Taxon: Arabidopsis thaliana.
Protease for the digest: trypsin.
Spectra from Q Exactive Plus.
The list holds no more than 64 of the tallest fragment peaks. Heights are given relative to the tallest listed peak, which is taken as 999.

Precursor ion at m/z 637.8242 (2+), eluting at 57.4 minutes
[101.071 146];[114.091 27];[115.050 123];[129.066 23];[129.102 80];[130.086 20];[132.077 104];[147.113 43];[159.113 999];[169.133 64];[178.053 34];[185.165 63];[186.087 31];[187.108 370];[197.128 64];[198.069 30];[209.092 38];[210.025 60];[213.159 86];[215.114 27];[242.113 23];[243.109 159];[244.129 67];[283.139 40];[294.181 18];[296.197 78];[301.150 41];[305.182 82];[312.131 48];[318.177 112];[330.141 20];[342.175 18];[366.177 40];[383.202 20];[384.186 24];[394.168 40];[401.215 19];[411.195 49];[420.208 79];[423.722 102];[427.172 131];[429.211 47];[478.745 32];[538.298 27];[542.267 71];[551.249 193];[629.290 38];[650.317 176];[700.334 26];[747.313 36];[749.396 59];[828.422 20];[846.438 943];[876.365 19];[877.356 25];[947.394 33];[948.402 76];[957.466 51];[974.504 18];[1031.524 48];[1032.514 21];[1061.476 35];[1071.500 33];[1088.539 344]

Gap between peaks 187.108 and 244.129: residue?
The interval measures 57.021 and matches glycine (G), residue mass 57.021.

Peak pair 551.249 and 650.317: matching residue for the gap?
Here the gap is 99.068, a match for valine (V) with its residue mass of 99.068.

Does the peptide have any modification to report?
No, none.

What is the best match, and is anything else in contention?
{"SVGGQPVVMDSAK": "99%"}

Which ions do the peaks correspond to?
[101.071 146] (imm Q);[114.091 27] (?);[115.050 123] (internal GG);[129.066 23] (?);[129.102 80] (y1-18);[130.086 20] (y1-17);[132.077 104] (?);[147.113 43] (y1);[159.113 999] (a2);[169.133 64] (internal PV-28);[178.053 34] (?);[185.165 63] (?);[186.087 31] (internal GQ);[187.108 370] (b2);[197.128 64] (internal PV);[198.069 30] (?);[209.092 38] (?);[210.025 60] (?);[213.159 86] (?);[215.114 27] (?);[242.113 23] (?);[243.109 159] (internal GGQ);[244.129 67] (b3);[283.139 40] (b4-18);[294.181 18] (?);[296.197 78] (internal PVV);[301.150 41] (b4);[305.182 82] (y3);[312.131 48] (?);[318.177 112] (?);[330.141 20] (?);[342.175 18] (internal VGGQ);[366.177 40] (?);[383.202 20] (?);[384.186 24] (?);[394.168 40] (?);[401.215 19] (a5);[411.195 49] (b5-18);[420.208 79] (y4);[423.722 102] (y8(2+));[427.172 131] (?);[429.211 47] (b5);[478.745 32] (y9-18(2+));[538.298 27] (?);[542.267 71] (internal PVVMD);[551.249 193] (y5);[629.290 38] (?);[650.317 176] (y6);[700.334 26] (?);[747.313 36] (?);[749.396 59] (?);[828.422 20] (y8-18);[846.438 943] (y8);[876.365 19] (?);[877.356 25] (?);[947.394 33] (?);[948.402 76] (?);[957.466 51] (y9-17);[974.504 18] (y9);[1031.524 48] (y10);[1032.514 21] (?);[1061.476 35] (?);[1071.500 33] (?);[1088.539 344] (y11)